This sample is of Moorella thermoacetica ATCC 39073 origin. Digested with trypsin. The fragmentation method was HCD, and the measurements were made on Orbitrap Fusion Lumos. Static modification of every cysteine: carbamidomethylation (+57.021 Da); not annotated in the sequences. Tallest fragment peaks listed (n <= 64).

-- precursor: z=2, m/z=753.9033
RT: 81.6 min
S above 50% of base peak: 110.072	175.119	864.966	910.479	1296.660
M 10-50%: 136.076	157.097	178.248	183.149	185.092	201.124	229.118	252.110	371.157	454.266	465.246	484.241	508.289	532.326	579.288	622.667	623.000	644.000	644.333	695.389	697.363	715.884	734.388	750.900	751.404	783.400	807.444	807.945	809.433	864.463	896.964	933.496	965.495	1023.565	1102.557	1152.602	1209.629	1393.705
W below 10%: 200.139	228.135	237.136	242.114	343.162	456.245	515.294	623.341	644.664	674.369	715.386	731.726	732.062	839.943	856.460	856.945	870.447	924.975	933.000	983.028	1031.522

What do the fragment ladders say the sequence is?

Precursor neutral mass is 1505.792 Da (m/z 753.9033, charge state 2+).

y ladder, read from the C-terminal end, beginning with water plus a proton (19.018):
y1 175.119: +156.101 = R
y? 532.326: +357.207 = an unassigned stretch
y? 695.389: +163.063 = Y
y? 809.433: +114.044 = N
y? 910.479: +101.046 = T
y? 1023.565: +113.086 = L/I
y? 1152.602: +129.037 = E
y? 1209.629: +57.027 = G
y? 1296.660: +87.031 = S
y? 1393.705: +97.045 = P
Going from the last y ion to the whole peptide (MH+): 113.09 = L/I

Reading, N- to C-terminus: LPSGELTNY(357.207 Da)R (unresolved stretches are given as masses). Leu and Ile weigh the same, so both are written L.

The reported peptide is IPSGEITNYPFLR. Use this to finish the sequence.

Gap 357.207 -> PFL (357.205)
Its calculated mass is 1505.788 Da, and the precursor gives 1505.792.

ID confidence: 99%
Fragment assignments:
imm. Y	136.076
y1	175.119
a2	183.149
internal PSG	242.114
internal PSGE	371.157
a5	456.245
b5	484.241
y4-NH3	515.294
y4	532.326
y5	695.389
y12 2+	697.363
y6	809.433
y7	910.479
y8	1023.565
y9	1152.602
y10	1209.629
y11	1296.660
y12	1393.705
Probable second peptide in the scan: DLVHNLAM[Oxidation]QVAASRPEYVAR (3+), giving b2 229.118, b4 465.246, y4 508.289, b5 579.288, y6 734.388